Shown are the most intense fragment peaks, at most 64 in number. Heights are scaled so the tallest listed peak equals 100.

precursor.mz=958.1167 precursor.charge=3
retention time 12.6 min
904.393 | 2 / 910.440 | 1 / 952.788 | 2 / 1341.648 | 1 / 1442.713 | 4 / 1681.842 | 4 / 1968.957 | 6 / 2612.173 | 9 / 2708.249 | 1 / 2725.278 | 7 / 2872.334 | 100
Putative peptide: QNVKEKPAESTETPAAGTEPSTDDGAIE
Estimated probability: 60%
Explained peaks:
904.393 → y9
1341.648 → b12
1442.713 → b13
1681.842 → b16
1968.957 → b19
2612.173 → b26
2708.249 → b27-NH3
2725.278 → b27
2872.334 → precursor

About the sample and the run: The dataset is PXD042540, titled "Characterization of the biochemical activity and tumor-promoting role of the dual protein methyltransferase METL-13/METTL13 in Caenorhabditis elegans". The sample was obtained from Caenorhabditis elegans. The study tests whether the C. elegans METTL13 ortholog METL-13 methylates elongation factor EEF-1A at the N-terminal G2 and at K55, as the human enzyme does. EEF-1A was enriched from wild-type and metl-13(tm6870) mutant worm extracts, and its methylation was measured by LC-MS/MS. Protease for the digest: Glu-C.